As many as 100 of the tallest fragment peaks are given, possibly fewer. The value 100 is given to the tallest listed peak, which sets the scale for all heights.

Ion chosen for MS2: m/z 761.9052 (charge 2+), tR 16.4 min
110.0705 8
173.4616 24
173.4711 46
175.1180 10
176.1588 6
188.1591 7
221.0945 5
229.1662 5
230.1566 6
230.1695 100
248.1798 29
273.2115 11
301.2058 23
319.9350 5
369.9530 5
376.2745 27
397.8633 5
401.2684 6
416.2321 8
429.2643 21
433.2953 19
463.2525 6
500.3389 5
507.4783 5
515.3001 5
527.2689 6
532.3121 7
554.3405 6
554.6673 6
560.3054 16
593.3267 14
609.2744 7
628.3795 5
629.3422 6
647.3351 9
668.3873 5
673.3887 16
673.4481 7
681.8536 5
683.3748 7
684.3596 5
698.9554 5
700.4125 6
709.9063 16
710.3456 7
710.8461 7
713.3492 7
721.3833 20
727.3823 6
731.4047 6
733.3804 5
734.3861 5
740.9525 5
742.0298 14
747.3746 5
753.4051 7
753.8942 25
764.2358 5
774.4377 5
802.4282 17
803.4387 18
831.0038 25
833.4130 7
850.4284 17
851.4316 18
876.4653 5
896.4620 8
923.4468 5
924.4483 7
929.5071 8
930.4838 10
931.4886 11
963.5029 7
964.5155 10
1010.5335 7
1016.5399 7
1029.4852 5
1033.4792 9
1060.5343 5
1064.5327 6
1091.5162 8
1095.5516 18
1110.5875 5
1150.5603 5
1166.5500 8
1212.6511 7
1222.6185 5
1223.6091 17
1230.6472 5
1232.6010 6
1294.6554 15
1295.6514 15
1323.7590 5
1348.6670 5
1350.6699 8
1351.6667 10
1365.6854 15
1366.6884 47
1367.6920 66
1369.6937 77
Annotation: 376.2745 y1 | 433.2953 y2 | 593.3267 y3 | 721.3833 y4 | 850.4284 y5 | 963.5029 y6 | 1222.6185 y8 | 301.2058 b1 | 429.2643 b2 | 560.3054 b3 | 673.3887 b4 | 802.4282 b5 | 930.4838 b6 | 273.2115 a1 | 401.2684 a2 | 532.3121 a3 | 774.4377 a5 | 230.1695 intact tag | 851.4316 y5 iso1 | 931.4886 b6 iso1
Assignment: [TMT6plex]-AQMLEQC[Carbamidomethyl]GK[TMT6plex]
Assignment confidence: almost certain, 99%
Calculated mass: 1521.8049 Da
Backbone bonds with an ion: 8 of 8
Protein match: Tryptophan synthase (CTHT_0000630, G0RYU7)

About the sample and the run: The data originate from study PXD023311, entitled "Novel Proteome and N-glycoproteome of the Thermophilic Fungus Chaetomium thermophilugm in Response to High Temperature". The analysed material came from Thermochaetoides thermophila. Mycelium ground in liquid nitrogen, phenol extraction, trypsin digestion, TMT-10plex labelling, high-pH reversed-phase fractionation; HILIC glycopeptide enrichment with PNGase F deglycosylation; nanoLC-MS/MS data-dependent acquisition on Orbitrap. Recorded for this sample: strain: CGMCC 3.17990; material: mycelium; medium: CCM medium; time: 3 days growth; temperature: 30, 50 and 55 °C mixed in one TMT set; fraction: 5. Proteins were subjected to digestion with trypsin. Acquired on Q Exactive Plus with HCD.